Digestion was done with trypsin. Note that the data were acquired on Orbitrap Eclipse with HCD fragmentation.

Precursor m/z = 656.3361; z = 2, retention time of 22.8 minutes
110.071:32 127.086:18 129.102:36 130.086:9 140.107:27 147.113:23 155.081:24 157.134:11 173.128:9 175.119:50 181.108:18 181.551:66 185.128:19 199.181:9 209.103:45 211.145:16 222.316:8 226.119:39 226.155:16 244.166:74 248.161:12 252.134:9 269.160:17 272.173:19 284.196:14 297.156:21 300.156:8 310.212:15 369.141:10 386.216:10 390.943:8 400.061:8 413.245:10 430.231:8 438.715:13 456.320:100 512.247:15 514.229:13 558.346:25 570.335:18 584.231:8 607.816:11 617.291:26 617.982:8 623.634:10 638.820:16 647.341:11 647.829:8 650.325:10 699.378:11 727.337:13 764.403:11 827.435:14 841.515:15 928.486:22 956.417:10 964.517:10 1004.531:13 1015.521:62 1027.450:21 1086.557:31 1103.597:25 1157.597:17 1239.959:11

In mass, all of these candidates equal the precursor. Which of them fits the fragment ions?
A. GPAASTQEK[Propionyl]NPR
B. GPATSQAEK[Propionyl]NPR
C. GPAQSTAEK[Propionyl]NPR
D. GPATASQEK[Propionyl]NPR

A, sequence GPAASTQEK[Propionyl]NPR. Looking at matched b and y ions, we get 13 for A, 9 for B, 9 for C and 10 for D.

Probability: 0.90
Ion assignments: 127.086 -> a2, 155.081 -> b2, 175.119 -> y1, 226.119 -> b3, 269.160 -> a4, 272.173 -> y2, 297.156 -> b4, 386.216 -> y3, 512.247 -> b10-NH3++, 570.335 -> y4, 647.341 -> precursor-H2O++, 647.829 -> precursor-NH3++, 699.378 -> y5, 827.435 -> y6, 928.486 -> y7, 1015.521 -> y8, 1086.557 -> y9, 1157.597 -> y10